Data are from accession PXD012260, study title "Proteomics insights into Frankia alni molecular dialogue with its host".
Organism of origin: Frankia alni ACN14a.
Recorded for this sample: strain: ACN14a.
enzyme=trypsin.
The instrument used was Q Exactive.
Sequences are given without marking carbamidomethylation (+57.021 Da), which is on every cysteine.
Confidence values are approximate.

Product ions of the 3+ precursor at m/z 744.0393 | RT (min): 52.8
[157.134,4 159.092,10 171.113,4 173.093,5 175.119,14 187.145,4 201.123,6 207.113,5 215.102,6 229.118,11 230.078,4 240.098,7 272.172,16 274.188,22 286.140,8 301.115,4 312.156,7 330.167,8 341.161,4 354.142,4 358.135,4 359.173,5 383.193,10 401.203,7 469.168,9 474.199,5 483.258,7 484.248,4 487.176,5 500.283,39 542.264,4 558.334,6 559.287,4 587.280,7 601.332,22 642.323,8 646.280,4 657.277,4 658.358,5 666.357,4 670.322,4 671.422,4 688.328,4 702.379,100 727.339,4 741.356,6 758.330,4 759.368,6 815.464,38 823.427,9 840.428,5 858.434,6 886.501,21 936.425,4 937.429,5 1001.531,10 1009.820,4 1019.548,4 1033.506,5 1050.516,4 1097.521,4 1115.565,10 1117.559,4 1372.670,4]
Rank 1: IDTAWTAVEQNDAITTPEVR (near certain)
Mods: none | Backbone bonds with an ion: 16 of 19 | Protein match: Lsr2 protein (FRAAL2476, Q0RMX1) | Taxon: Frankia alni
Peak annotations:
[157.134,4(?) 159.092,10(imm W) 171.113,4(internal AV) 173.093,5(internal TA) 175.119,14(y1) 187.145,4(?) 201.123,6(a2) 207.113,5(?) 215.102,6(?) 229.118,11(b2) 230.078,4(internal ND) 240.098,7(?) 272.172,16(?) 274.188,22(y2) 286.140,8(?) 301.115,4(internal NDA) 312.156,7(b3-H2O) 330.167,8(b3) 341.161,4(internal TAW-H2O) 354.142,4(?) 358.135,4(internal QND) 359.173,5(internal TAW) 383.193,10(b4-H2O) 401.203,7(b4) 469.168,9(?) 474.199,5(internal DTAW) 483.258,7(y4-NH3) 484.248,4(?) 487.176,5(internal EQND) 500.283,39(y4) 542.264,4(?) 558.334,6(?) 559.287,4(a5) 587.280,7(b5) 601.332,22(y5) 642.323,8(?) 646.280,4(?) 657.277,4(?) 658.358,5(?) 666.357,4(?) 670.322,4(b6-H2O) 671.422,4(?) 688.328,4(b6) 702.379,100(y6) 727.339,4(?) 741.356,6(b7-H2O) 758.330,4(?) 759.368,6(b7) 815.464,38(y7) 823.427,9(?) 840.428,5(b8-H2O) 858.434,6(b8) 886.501,21(y8) 936.425,4(?) 937.429,5(?) 1001.531,10(y9) 1009.820,4(?) 1019.548,4(?) 1033.506,5(?) 1050.516,4(?) 1097.521,4(b10-H2O) 1115.565,10(y10) 1117.559,4(?) 1372.670,4(y12)]